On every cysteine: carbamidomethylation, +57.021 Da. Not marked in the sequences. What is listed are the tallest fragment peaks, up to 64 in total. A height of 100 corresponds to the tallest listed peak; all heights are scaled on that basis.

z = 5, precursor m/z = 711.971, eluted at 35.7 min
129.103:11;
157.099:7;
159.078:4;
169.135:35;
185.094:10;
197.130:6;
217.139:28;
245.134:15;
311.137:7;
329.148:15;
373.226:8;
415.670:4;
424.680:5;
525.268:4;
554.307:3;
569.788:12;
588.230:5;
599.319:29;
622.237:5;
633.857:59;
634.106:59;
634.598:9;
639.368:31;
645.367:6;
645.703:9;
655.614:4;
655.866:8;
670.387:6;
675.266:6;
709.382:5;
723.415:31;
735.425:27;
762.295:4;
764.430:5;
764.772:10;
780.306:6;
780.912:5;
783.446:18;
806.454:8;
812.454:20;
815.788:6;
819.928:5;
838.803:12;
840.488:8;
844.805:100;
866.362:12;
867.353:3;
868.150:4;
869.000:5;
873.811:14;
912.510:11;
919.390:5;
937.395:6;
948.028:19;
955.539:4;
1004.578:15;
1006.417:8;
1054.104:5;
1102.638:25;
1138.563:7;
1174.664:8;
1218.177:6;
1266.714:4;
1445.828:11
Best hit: LMSSSGTSDASPSGSPVLASYKPAPPKDKLPETPR
P(correct): 0.99
PTMs: none; Formula: C154H251N41O53S; Bonds covered: 19 of 34; Protein: Coiled-coil domain-containing protein 92 (CCDC92, Q53HC0); Position in protein: 169-203; Observed mass: 3554.819 Da; Residues the ladder does not order: L1-M2, S3-D9, Y21-K22, P23-A24, P25-K27, K29-L30, P31-E32, T33-R35
Marked peaks: {"844.805": "y24+++", "169.135": "internal PV-CO", "723.415": "y13++", "639.368": "y11++", "599.319": "y5+", "217.139": "a2+", "735.425": "y20+++", "1102.638": "y20++", "812.454": "y23+++", "948.028": "y17++", "783.446": "y22+++", "245.134": "b2+", "1004.578": "y18++", "329.148": "internal SPSG", "873.811": "y25+++", "866.362": "b9+", "912.510": "y16++", "1445.828": "y13+", "764.772": "y21+++ iso1", "185.094": "internal SP", "840.488": "y7+", "1174.664": "y22++", "1006.417": "b11-H2O+", "373.226": "y3+", "157.099": "internal SP-CO", "937.395": "b10+", "1218.177": "y23++", "197.130": "internal PV", "919.390": "b10-H2O+", "869.000": "y15++", "1054.104": "y19++", "764.430": "y21+++", "525.268": "internal PSGSPV", "159.078": "internal GT", "955.539": "y8+", "1266.714": "y24++"}

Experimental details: Organism: Homo sapiens. Digestion: trypsin. Tandem mass spectra were obtained by HCD.